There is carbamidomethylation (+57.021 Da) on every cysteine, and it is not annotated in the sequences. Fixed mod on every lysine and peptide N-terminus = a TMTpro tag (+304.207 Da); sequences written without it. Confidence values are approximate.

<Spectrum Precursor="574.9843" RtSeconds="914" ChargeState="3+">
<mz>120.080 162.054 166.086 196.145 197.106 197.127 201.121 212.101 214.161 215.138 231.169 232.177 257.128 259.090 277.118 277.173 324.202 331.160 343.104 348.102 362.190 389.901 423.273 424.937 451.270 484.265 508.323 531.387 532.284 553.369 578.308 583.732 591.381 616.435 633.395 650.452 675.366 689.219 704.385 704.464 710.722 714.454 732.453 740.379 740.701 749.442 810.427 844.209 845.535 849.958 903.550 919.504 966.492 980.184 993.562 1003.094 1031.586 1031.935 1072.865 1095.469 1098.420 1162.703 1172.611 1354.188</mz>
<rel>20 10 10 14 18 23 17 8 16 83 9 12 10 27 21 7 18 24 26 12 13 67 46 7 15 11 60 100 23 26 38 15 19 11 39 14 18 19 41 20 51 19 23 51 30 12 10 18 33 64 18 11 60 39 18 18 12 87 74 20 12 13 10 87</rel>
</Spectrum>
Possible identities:
* LGGSLIVAFEGCPV 90%
Modifications: only the fixed ones
Elemental formula: C72[13C]7H128N16[15N]2O22S
Intensity explained: 13%
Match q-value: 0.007
Taxon: Homo sapiens
Stretches of unproven order: L1-L5, V7-F9, E10-C12, P13-V14
What each peak is:
ion	m/z
y(2)	215.14
b(5)	732.45
b(6)	845.54
b(9)	1162.70
y(2)-H2O	197.13
b(5)-H2O	714.45
a(5)	704.46
immonium F	120.08

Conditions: Material from Homo sapiens was analysed. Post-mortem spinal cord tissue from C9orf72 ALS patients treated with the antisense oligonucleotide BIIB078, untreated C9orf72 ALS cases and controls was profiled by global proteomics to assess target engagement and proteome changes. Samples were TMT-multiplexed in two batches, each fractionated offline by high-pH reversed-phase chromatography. Recorded for this sample: run type: fraction series; material: spinal cord tissue; extract: high-pH reversed-phase peptide fraction; fraction: 06. For digestion, trypsin was used. Acquired on Orbitrap Astral with HCD.